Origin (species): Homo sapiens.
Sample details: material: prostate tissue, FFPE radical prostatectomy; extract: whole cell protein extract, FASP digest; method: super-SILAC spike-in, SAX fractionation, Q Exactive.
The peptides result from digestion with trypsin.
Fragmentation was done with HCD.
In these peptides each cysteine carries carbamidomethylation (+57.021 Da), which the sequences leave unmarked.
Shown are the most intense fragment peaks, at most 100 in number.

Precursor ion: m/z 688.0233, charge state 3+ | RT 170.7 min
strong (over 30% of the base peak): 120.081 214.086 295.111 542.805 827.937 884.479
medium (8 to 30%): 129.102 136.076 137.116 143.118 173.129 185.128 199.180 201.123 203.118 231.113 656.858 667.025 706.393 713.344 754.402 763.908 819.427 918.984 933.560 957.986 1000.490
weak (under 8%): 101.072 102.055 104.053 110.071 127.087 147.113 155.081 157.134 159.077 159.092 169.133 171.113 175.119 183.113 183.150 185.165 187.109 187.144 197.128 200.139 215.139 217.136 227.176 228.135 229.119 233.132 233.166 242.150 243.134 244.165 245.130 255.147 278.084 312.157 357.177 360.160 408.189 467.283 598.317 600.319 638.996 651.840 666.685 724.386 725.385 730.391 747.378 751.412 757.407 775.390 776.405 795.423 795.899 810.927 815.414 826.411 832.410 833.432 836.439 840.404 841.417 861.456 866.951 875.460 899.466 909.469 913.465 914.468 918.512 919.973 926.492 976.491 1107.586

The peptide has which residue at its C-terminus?
Arginine, written R.

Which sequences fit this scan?
FM[+15.9949]LQDVLDLRGSNWVPR [99%]

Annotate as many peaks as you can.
[(101.07, "imm Q"), (104.05, "imm M"), (120.08, "imm F"), (159.09, "imm W"), (169.13, "int VP-CO"), (175.12, "y(1)"), (197.13, "int VP"), (201.12, "int LD-CO"), (229.12, "int LD"), (231.11, "b(2)-CH4SO"), (242.15, "int LQ"), (255.15, "y(2)-NH3"), (295.11, "b(2)"), (357.18, "int LQD"), (542.81, "y(9)++"), (600.32, "y(10)++"), (639.00, "y(16)+++"), (656.86, "y(11)++"), (666.69, "precursor-CH4SO+++"), (667.03, "precursor-CH4SO+++ M+1"), (706.39, "y(12)++"), (763.91, "y(13)++"), (815.41, "y(7)"), (819.43, "y(14)-NH3++"), (827.94, "y(14)++"), (884.48, "y(15)++")]